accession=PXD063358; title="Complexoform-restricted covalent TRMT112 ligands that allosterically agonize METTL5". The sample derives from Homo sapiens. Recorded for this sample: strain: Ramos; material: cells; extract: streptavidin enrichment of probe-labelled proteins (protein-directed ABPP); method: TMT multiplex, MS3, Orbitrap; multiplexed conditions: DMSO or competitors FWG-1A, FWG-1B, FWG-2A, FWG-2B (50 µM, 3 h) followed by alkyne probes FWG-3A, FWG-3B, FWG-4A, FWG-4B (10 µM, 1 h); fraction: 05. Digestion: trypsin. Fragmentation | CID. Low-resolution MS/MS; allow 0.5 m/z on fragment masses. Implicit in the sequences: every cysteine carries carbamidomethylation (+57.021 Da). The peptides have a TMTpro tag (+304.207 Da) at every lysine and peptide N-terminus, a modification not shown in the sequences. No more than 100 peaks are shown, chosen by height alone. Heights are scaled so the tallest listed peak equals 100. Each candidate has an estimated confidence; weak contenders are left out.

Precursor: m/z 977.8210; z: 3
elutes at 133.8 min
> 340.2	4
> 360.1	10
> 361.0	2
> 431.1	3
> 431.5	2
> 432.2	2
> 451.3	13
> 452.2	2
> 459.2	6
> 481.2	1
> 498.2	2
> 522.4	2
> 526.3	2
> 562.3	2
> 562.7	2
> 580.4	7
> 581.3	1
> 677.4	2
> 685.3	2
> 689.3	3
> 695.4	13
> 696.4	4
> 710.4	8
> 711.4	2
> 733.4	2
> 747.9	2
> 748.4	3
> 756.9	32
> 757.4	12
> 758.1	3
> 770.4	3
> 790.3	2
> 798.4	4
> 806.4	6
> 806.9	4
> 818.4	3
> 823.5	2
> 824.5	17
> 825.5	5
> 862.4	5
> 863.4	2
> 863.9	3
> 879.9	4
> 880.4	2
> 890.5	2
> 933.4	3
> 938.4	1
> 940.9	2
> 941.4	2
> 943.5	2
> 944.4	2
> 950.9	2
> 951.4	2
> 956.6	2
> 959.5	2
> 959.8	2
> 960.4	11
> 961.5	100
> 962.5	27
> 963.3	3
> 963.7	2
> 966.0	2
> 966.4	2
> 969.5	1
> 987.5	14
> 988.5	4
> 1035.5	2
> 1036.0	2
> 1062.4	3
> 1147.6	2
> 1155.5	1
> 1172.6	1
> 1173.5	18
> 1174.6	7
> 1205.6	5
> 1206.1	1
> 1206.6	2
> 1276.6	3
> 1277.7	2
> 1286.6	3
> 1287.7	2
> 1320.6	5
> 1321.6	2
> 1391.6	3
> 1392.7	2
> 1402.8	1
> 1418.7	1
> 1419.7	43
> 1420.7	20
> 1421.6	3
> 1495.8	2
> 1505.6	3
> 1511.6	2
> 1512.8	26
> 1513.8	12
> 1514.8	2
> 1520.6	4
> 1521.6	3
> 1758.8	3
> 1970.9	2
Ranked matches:
#1 EGNQEVPFDVPELWYEDEK, 99%
Mods: only the fixed ones; Molecular formula: C121[13C]14H197N25[15N]4O43; Error: -2.0 ppm; Matched intensity: 71%; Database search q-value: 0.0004; Protein match: Leucine-rich PPR motif-containing protein, mitochondrial (LRPPRC, P42704); Protein's organism: Homo sapiens; Precursor neutral mass: 2930.441 Da
Peak identities: 451.3 y1+; 452.2 y1+ isotope; 562.3 y2-H2O+; 580.4 y2+; 581.3 y2+ isotope; 677.4 y3-H2O+; 695.4 y3+; 696.4 y3+ isotope; 710.4 b10++; 747.9 y9-H2O++; 756.9 y9++; 823.5 b12++; 824.5 y4+; 825.5 y4+ isotope; 862.4 b5+; 863.4 b5+ isotope; 863.9 y11++; 879.9 b13++; 933.4 a6+; 943.5 b6-H2O+; 961.5 b6+; 962.5 b6+ isotope; 987.5 y5+; 988.5 y5+ isotope; 1035.5 y14++; 1173.5 y6+; 1174.6 y6+ isotope; 1205.6 b8+; 1286.6 y7+; 1287.7 y7+ isotope; 1320.6 b9+; 1321.6 b9+ isotope; 1419.7 b10+; 1420.7 b10+ isotope; 1512.8 y9+; 1513.8 y9+ isotope; 1758.8 b13+